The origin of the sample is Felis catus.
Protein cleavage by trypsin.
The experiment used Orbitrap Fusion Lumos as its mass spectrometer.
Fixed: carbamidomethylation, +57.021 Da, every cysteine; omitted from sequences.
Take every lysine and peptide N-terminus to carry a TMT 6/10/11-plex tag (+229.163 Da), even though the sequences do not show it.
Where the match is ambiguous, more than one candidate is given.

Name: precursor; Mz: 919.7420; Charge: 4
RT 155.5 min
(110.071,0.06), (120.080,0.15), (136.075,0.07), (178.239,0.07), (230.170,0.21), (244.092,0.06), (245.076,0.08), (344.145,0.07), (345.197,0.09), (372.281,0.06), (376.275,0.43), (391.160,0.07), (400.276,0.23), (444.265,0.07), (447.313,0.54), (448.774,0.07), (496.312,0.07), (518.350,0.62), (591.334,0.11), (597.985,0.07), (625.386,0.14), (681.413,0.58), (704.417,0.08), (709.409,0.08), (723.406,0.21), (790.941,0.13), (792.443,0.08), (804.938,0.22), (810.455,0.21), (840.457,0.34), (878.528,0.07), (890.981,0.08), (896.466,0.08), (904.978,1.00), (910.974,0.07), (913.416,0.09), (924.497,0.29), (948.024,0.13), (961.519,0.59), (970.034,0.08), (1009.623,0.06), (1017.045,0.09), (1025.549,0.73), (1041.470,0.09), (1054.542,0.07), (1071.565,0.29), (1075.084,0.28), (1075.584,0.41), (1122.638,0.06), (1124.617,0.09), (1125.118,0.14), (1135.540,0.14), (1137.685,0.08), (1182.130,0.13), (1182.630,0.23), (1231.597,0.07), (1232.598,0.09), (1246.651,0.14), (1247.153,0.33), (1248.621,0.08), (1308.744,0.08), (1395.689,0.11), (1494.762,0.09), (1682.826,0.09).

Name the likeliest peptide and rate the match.
GLPQLGTLGAGNHYAEIQVVDEIFNEYAAK, 0.99

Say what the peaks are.
* 110.071 = imm. H
* 120.080 = imm. F
* 136.075 = imm. Y
* 230.170 = whole tag
* 244.092 = internal NE
* 245.076 = internal DE
* 344.145 = internal VDE
* 372.281 = a2
* 376.275 = y1
* 391.160 = internal FNE
* 400.276 = b2
* 447.313 = y2
* 518.350 = y3
* 625.386 = b4
* 681.413 = y4
* 723.406 = b13^2
* 792.443 = y5-18
* 804.938 = b14^2
* 810.455 = y5
* 840.457 = b15^2
* 878.528 = b7-18
* 896.466 = b16-17^2
* 904.978 = b16^2
* 924.497 = y6
* 961.519 = b17^2
* 1009.623 = b8
* 1017.045 = b18-17^2
* 1025.549 = b18^2
* 1054.542 = y7-17
* 1071.565 = y7
* 1075.084 = b19^2
* 1075.584 = b19^2 iso1
* 1124.617 = b20^2
* 1125.118 = b20^2 iso1
* 1137.685 = b10
* 1182.130 = b21^2
* 1182.630 = b21^2 iso1
* 1246.651 = b22^2
* 1247.153 = b22^2 iso1
* 1308.744 = b12

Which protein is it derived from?
RNA-splicing ligase RtcB homolog (RTCB, A0ABI7ZBM5), residues 215 to 244.

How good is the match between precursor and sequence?
+1.1 ppm, based on a calculated m/z of 919.7410.

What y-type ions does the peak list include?
y1, y2, y3, y4, y5, y6 and y7.